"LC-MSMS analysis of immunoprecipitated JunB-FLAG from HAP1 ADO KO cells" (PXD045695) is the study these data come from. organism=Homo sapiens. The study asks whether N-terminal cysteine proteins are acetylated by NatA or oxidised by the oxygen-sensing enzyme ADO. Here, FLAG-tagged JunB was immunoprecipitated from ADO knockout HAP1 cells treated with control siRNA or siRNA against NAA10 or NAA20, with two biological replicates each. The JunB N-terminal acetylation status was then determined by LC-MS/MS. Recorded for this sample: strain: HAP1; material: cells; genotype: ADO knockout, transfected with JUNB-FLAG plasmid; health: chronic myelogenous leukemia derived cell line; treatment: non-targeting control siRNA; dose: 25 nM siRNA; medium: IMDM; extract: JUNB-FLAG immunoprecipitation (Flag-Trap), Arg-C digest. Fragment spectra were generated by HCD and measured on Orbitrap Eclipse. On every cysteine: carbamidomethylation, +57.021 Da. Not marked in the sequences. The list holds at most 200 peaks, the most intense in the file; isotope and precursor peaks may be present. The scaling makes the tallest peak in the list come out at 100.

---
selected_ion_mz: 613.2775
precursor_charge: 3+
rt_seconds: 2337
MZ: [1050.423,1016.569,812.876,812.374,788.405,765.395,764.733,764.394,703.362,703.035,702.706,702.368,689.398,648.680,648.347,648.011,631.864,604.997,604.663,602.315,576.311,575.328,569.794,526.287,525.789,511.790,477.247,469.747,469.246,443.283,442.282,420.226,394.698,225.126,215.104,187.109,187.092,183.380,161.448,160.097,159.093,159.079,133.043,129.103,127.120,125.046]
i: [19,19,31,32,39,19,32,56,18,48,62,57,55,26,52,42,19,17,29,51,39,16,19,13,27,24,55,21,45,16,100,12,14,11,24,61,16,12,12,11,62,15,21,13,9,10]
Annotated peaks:
m/z 442.282: y4
m/z 602.315: y5
m/z 788.405: y6
m/z 394.698: y6(2+)
m/z 812.374: y14(2+)
m/z 215.104: b2
m/z 1050.423: b10
m/z 187.109: a2
m/z 133.043: imm C(cam)
m/z 159.093: imm W
m/z 160.097: imm W isotope
m/z 443.283: y4 isotope
m/z 812.876: y14(2+) isotope
Proposed sequence: DVTAKGSCACWCPLGR
Confidence: fairly confident
Competing matches: none found
Modified residues: only the fixed ones
Chemical formula: C75H120N24O24S3
Calculated mass: 1836.8069 Da
Bond coverage: 4 of 15
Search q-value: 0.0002
Source protein: Protein unc-13 homolog B (UNC13B, O14795)
Location: 1535-1550
Organism: Homo sapiens
Order not fixed by the main ion series: D1-V2, T3-C10, P13-R16